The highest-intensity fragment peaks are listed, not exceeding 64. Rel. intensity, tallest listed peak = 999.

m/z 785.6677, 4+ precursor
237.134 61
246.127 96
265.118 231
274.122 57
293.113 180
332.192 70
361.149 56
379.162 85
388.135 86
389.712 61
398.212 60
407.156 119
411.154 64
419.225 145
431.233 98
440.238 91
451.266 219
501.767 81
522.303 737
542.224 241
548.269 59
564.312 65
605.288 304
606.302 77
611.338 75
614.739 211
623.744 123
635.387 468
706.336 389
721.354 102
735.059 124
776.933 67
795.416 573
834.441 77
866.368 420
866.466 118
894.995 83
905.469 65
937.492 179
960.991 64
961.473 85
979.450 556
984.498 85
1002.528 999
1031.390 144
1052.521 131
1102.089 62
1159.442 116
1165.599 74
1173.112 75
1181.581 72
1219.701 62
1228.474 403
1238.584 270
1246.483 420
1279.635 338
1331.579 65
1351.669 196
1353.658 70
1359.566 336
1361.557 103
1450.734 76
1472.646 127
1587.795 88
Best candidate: NSKPIHTTILNPHVHVIGEDAAC(cam)IAYIR
How sure: secure, 99%
Other possibilities: none in contention
Elemental formula: C139H223N41O40S
Theoretical neutral mass: 3138.6397 Da
Precursor error: +0.6 ppm
Cleavages seen: 13 of 27
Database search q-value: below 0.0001
Residues whose order the peaks leave open: N1-T7, I9-N11, P12-V14, G18-E19, Y26-R28
Fragment annotation: {"522.303": "y4", "795.416": "y6", "635.387": "y5", "1238.584": "y11", "451.266": "y3", "1351.669": "y12", "937.492": "y8", "1052.521": "y9", "735.059": "b20+++", "431.233": "b8-H2O++", "440.238": "b8++", "1587.795": "y14", "894.995": "b16++", "1450.734": "y13", "1173.112": "b22++", "776.933": "b14++", "960.991": "y17++", "1102.089": "b20++", "389.712": "b7++", "398.212": "y6++"}

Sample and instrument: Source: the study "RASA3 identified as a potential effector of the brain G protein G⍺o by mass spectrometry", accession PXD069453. The sample was prepared from Mus musculus. The peptides result from digestion with trypsin. Run on Q Exactive Plus.